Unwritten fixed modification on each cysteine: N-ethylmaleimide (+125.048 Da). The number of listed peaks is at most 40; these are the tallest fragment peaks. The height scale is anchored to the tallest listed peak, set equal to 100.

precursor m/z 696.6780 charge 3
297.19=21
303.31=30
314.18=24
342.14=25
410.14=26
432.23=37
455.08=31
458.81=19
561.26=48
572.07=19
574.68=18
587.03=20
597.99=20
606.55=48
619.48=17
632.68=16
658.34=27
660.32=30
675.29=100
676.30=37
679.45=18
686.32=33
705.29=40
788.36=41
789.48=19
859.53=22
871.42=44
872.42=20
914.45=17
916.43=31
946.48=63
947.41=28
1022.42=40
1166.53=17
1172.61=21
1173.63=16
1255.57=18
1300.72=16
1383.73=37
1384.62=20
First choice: CLLIHPNPESALNEEAGR - 99%
Formula: C89H142N26O30S; Calculated monoisotopic mass: 2087.0106 Da; Error: +0.8 ppm; Share of listed intensity explained: 63%; Cleavages seen: 10 of 17; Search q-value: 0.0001; Observed mass: 2087.012 Da; Residues whose order the peaks leave open: C1-L2, L3-H5, P6-N7, P8-E9, A16-R18
What each peak is: 303.31 = y(3), 432.23 = y(4), 561.26 = y(5), 675.29 = y(6), 788.36 = y(7), 859.53 = y(8), 946.48 = y(9), 1172.61 = y(11), 587.03 = y(11) 2+, 1383.73 = y(13), 342.14 = b(2), 705.29 = b(5), 916.43 = b(7), 458.81 = b(7) 2+, 572.07 = b(9) 2+, 1300.72 = b(11), 658.34 = y(6)-NH3, 314.18 = a(2), 676.30 = y(6) isotope, 789.48 = y(7) isotope, 947.41 = y(9) isotope, 1173.63 = y(11) isotope, 1384.62 = y(13) isotope

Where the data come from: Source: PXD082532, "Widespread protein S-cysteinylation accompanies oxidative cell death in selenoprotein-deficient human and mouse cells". The study's record names Homo sapiens and Mus musculus. Conditions of this sample: extract: in-gel tryptic digest. Protease: trypsin. Spectra from Orbitrap Fusion Lumos, fragmentation method HCD. Fragment masses are of low resolution, good to about 0.5 m/z.